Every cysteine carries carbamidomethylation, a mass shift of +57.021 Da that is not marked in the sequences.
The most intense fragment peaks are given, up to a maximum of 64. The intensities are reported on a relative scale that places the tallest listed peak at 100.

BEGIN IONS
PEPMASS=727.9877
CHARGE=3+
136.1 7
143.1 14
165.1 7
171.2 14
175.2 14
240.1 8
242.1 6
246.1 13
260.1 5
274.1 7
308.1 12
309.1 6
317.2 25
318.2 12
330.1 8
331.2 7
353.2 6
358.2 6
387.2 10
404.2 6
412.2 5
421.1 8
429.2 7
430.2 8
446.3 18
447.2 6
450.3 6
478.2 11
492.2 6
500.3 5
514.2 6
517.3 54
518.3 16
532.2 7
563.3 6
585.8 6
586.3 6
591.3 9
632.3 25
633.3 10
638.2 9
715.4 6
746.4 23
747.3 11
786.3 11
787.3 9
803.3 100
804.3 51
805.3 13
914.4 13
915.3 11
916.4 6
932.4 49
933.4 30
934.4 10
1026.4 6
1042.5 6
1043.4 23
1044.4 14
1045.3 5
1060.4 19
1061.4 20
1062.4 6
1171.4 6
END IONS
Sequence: AVFCLGSDGSQQEGNDAEAAR (very strong)
Mods: only the fixed ones; Mass error: +0.9 ppm; Backbone bonds with an ion: 14 of 20; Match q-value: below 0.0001; Protein match: Transketolase-like (Tery_0721, Q118C1); Position in protein: 163-183; Observed mass: 2180.941 Da; Stretches of unproven order: A1-V2, F3-C4, G6-G9, S10-Q11
Ions assigned: 143.1 = a2 | 171.2 = b2 | 175.2 = y1 | 246.1 = y2 | 317.2 = y3 | 429.2 = y4-NH3 | 446.3 = y4 | 447.2 = y4 M+1 | 478.2 = b4 | 500.3 = y5-NH3 | 517.3 = y5 | 518.3 = y5 M+1 | 563.3 = a5 | 585.8 = y11-H2O 2+ | 591.3 = b5 | 632.3 = y6 | 633.3 = y6 M+1 | 638.2 = y12 2+ | 715.4 = y14-H2O 2+ | 746.4 = y7 | 747.3 = y7 M+1 | 786.3 = y8-NH3 | 803.3 = y8 | 804.3 = y8 M+1 | 914.4 = y9-H2O | 932.4 = y9 | 1042.5 = y10-H2O | 1043.4 = y10-NH3 | 1044.4 = y10-NH3 M+1 | 1060.4 = y10

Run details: The sample was taken from Trichodesmium erythraeum IMS101. Conditions of this sample: strain: IMS101. Cleavage enzyme: trypsin. Recorded on Orbitrap Fusion. Fragment tolerance: 0.5 m/z.